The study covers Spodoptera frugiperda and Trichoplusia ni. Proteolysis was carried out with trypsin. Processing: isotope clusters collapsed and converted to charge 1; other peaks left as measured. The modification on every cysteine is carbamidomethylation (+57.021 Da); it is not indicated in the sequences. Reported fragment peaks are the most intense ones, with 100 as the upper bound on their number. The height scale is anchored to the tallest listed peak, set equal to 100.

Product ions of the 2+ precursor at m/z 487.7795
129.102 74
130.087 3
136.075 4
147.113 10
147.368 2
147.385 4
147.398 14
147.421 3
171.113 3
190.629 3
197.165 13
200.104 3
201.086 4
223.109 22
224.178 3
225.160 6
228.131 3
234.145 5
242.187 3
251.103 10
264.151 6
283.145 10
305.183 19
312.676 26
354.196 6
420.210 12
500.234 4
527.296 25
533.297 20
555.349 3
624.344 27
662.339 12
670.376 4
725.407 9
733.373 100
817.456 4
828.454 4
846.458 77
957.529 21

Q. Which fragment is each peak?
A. 129.102 y1-H2O | 130.087 y1-NH3 | 147.113 y1 | 201.086 internal-AE | 224.178 b2-H2O | 225.160 b2-NH3 | 234.145 y2 | 242.187 b2 | 305.183 y3 | 420.210 y4 | 533.297 y5 | 555.349 b5 | 662.339 y6 | 670.376 b6 | 733.373 y7 | 828.454 b8 | 846.458 y8

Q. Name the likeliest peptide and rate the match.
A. KLAELDASK - 99%

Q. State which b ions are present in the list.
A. b2, b5, b6 and b8.

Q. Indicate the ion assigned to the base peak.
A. m/z 733.373 represents y7, namely the last 7 residues (AELDASK), charge 1+.